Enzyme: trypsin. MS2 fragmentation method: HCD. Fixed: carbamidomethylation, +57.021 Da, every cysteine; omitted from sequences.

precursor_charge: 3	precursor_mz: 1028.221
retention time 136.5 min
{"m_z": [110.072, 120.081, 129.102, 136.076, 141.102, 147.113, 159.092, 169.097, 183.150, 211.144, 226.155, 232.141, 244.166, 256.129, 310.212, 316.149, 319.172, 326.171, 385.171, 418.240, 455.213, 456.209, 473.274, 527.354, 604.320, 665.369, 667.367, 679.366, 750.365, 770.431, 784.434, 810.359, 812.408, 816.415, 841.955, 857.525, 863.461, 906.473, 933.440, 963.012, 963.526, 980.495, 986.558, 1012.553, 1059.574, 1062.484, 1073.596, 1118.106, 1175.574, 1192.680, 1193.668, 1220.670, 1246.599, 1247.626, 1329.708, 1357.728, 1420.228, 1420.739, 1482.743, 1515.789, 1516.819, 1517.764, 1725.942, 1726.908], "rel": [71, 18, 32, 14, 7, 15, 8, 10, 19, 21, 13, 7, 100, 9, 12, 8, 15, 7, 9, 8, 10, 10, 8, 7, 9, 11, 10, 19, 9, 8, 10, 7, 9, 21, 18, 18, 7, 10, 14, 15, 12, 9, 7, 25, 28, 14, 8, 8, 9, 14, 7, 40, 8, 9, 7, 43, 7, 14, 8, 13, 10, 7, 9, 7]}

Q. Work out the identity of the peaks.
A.
110.072: immonium H
120.081: immonium F
129.102: y1-H2O
136.076: immonium Y
147.113: y1
183.150: internal PL-CO
211.144: internal PL
226.155: y2-H2O
244.166: y2
310.212: internal LVP
326.171: internal PLN[Deamidated]
455.213: internal PLN[Deamidated]E
473.274: internal PLVY
667.367: internal PLN[Deamidated]ELV
679.366: b11++
750.365: y6
784.434: b13++
841.955: b14++
857.525: b7
863.461: y15++
906.473: b15++
963.012: b16++
986.558: b8
1012.553: b17++
1059.574: y9
1073.596: b9
1220.670: b10
1357.728: b11
1420.228: b24++
1420.739: b24++ isotope
1515.789: y13
1725.942: y15

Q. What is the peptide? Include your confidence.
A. FRIVLLDESFHPLN[Deamidated]ELVPLVYVEDPK - 99%

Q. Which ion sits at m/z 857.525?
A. The m/z 857.525 peak is b7, meaning the first 7 residues (FRIVLLD), charge 1+.

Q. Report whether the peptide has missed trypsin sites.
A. After R2; 1 in total.

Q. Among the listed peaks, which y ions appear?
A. y1, y2, y6, y9, y13 and y15.

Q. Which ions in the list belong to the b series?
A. b7, b8, b9, b10, b11, b13, b14, b15, b16, b17 and b24.